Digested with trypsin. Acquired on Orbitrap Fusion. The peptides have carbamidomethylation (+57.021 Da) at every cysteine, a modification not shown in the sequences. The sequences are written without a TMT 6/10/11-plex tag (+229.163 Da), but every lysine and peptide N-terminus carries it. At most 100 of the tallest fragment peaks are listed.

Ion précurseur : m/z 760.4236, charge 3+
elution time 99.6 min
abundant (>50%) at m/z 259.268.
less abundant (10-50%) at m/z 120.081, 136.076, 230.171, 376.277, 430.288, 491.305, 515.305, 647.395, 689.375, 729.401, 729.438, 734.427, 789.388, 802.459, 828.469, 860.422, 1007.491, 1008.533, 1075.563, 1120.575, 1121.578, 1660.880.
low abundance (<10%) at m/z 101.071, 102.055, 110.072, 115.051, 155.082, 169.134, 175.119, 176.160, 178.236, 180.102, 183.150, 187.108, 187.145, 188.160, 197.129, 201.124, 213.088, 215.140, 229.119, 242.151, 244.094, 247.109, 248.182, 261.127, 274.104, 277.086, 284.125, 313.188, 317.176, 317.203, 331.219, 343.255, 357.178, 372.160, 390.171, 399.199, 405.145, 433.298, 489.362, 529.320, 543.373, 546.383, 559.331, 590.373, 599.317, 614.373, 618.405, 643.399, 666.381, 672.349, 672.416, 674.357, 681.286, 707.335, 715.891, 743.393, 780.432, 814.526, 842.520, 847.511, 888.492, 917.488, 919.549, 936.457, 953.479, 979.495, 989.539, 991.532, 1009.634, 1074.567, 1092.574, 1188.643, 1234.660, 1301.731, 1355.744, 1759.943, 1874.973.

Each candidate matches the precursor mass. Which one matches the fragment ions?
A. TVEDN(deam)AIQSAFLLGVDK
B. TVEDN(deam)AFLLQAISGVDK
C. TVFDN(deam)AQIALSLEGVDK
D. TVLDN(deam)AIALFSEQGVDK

It is B, TVEDN(deam)AFLLQAISGVDK.

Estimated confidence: firm, 99%
Fragment assignments:
y1 376.277
y2 491.305
y3 590.373
y4 647.395
y5 734.427
y6 847.511
b1 331.219
b2 430.288
b3 559.331
b4 674.357
b5 789.388
b6 860.422
b7 1007.491
b8 1120.575
a7 979.495
a8 1092.574
LQA internal 313.188
imm. Q 101.071
imm. E 102.055
imm. F 120.081
tag ion 230.171